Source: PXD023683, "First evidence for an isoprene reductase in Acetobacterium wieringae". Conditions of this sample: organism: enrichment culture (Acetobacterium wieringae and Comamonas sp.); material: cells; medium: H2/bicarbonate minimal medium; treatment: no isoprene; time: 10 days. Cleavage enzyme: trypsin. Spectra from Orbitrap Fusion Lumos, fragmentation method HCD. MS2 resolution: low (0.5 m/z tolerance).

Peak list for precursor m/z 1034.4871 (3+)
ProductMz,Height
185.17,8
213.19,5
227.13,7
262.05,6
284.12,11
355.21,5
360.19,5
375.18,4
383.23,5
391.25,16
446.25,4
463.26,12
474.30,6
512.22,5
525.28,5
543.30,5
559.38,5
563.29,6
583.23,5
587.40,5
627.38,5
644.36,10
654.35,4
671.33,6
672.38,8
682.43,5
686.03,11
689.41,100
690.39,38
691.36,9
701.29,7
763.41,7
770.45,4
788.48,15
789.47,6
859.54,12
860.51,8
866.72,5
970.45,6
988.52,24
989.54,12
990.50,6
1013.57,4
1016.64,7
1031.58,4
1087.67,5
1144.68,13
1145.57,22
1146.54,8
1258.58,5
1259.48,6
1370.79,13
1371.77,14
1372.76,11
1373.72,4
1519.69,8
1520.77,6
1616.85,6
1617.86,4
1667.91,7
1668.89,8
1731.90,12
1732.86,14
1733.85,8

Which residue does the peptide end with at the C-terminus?
Lysine (K).

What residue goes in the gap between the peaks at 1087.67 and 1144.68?
The distance between the peaks is 57.01, which fits the residue mass of glycine (G), 57.02.

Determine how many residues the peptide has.
Length: 28 residues.

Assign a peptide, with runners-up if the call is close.
1. LVM(+15.99)NLGYSHPVEMEDPEGVEAVPETNTK 0.99

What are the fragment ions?
689.41 -> y6, 690.39 -> y6 13C, 988.52 -> y9, 788.48 -> y7, 1371.77 -> y25^2, 1732.86 -> b15 13C, 1370.79 -> y13, 1144.68 -> y11, 859.54 -> y8, 1731.90 -> b15, 989.54 -> y9 13C, 463.26 -> y4, 686.03 -> y13^2, 644.36 -> b6, 860.51 -> y8 13C, 185.17 -> a2, 672.38 -> y6-17, 671.33 -> y6-18, 474.30 -> b4, 1616.85 -> b14, 559.38 -> a5, 360.19 -> b3, 627.38 -> b6-17, 1087.67 -> y10, 587.40 -> b5, 213.19 -> b2, 1031.58 -> b9, 1617.86 -> b14 13C, 770.45 -> y7-18, 1013.57 -> b9-18

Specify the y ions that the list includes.
y4, y6, y7, y8, y9, y10, y11, y13 and y25.

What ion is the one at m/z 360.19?
m/z 360.19 is b3: the first 3 residues (LVM), charge 1+.

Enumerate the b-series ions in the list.
b2, b3, b4, b5, b6, b9, b14 and b15.